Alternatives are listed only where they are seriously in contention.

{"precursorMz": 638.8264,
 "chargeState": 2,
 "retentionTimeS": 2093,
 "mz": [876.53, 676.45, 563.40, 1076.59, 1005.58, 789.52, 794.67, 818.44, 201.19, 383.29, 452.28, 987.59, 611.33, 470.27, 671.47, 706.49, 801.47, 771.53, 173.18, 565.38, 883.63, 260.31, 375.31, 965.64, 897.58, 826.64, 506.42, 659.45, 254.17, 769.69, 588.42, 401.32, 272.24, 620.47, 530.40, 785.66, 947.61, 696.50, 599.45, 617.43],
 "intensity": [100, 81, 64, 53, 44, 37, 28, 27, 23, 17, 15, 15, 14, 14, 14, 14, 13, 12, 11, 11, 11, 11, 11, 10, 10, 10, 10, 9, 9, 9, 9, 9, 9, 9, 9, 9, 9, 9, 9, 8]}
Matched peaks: 260.31 y2 +LK | 375.31 y3 +D | 506.42 y4 +M | 563.40 y5 +G | 676.45 y6 +L | 789.52 y7 +I | 876.53 y8 +S | 1005.58 y9 +E | 1076.59 y10 +A | 201.19 b2 +EA | 272.24 b3 +A | 401.32 b4 +E | 659.45 y6-NH3 | 987.59 y9-H2O | 254.17 b3-H2O | 383.29 b4-H2O | 470.27 b5-H2O | 696.50 b7-H2O | 173.18 a2 | 771.53 b8 or y7-H2O
Candidates:
#1 EAAESILGMDLK 99%
Calculated mass: 1275.6381 Da
Error: +0.2 ppm
Backbone bonds with an ion: 9 of 11

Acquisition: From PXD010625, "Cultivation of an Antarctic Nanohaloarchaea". The sample: run type: fraction series; organism: Candidatus Nanohaloarchaeum antarcticus with Halorubrum lacusprofundi (enrichment co-culture); material: cells (whole cell protein extract); extract: SDS-PAGE gel slice, in-gel trypsin digest; fraction: gel slice 52-95 kDa. The digest was prepared with trypsin. Instrument: Orbitrap Fusion Lumos. Fragments were measured at unit resolution, so match them within 0.5 m/z.